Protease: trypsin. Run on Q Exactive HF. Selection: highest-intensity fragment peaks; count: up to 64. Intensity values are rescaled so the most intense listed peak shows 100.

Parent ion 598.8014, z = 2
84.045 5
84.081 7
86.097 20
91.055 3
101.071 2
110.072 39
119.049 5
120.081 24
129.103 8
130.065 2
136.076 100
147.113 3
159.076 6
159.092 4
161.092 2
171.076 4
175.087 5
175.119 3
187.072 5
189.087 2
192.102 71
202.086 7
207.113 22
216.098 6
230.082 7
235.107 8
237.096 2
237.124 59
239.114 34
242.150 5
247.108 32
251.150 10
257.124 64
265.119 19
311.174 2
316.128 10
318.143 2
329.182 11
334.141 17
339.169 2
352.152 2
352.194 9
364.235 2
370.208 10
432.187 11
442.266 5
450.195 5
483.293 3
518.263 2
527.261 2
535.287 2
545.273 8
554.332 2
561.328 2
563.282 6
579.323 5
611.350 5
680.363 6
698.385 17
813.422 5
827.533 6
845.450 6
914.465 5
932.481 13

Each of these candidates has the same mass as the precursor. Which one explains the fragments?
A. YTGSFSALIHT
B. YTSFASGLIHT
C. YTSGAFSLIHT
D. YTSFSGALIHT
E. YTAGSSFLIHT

The answer is YTSFSGALIHT, option D. b and y ions with a match: 6 for A, 8 for B, 7 for C, 10 for D and 5 for E.

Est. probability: 99%
Fragment annotation: L/I immonium at 86.097; H immonium at 110.072; F immonium at 120.081; Y immonium at 136.076; int. TS-28 at 161.092; int. TS-18 at 171.076; int. TS at 189.087; int. SF-28 at 207.113; int. SGA at 216.098; int. SF at 235.107; a(2) at 237.124; y(2)-18 at 239.114; int. GAL at 242.150; b(2)-18 at 247.108; int. IH at 251.150; y(2) at 257.124; b(2) at 265.119; int. SGAL at 329.182; b(3)-18 at 334.141; b(3) at 352.152; y(3)-18 at 352.194; int. LIH at 364.235; y(3) at 370.208; y(4) at 483.293; y(5) at 554.332; y(6) at 611.350; y(7)-18 at 680.363; y(7) at 698.385; y(8) at 845.450; y(9)-18 at 914.465; y(9) at 932.481